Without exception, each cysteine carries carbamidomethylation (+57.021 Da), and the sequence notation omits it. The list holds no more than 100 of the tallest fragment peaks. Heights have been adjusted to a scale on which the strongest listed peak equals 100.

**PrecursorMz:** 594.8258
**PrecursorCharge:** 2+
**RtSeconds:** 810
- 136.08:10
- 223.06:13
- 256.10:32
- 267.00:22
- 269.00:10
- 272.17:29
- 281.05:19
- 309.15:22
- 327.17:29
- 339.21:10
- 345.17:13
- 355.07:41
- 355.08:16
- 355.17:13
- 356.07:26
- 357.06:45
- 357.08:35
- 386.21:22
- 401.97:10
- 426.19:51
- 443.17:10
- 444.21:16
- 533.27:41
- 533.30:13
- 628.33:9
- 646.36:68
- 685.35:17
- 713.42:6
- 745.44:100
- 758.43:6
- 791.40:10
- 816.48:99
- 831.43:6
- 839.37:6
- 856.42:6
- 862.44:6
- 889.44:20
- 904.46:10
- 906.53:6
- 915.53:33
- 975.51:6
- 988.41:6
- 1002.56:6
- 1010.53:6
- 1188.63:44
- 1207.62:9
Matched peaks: b3-H2O+ = 256.10, y2+ = 272.17, b4-H2O+ = 355.17, b5-H2O+ = 426.19, b5+ = 444.21, y4+ = 533.27, y5+ = 646.36, y6+ = 745.44, y7+ = 816.48, y8+ = 915.53, y9+ = 1002.56, precursor+ = 1188.63
Plausible peptides:
1) EGSVAVLFNPR, probability 99%
PTMs: none; Elemental formula: C53H85N15O16; Matched intensity: 51%; Bond coverage: 7 of 10; Neutral mass: 1187.637 Da; Order taken from the database: E1-G2, F8-N9, P10-R11

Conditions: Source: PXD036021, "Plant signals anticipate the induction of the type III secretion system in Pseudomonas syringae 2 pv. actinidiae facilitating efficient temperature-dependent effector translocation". organism=Pseudomonas syringae. The sample was digested using trypsin. Spectrometer: TripleTOF 5600.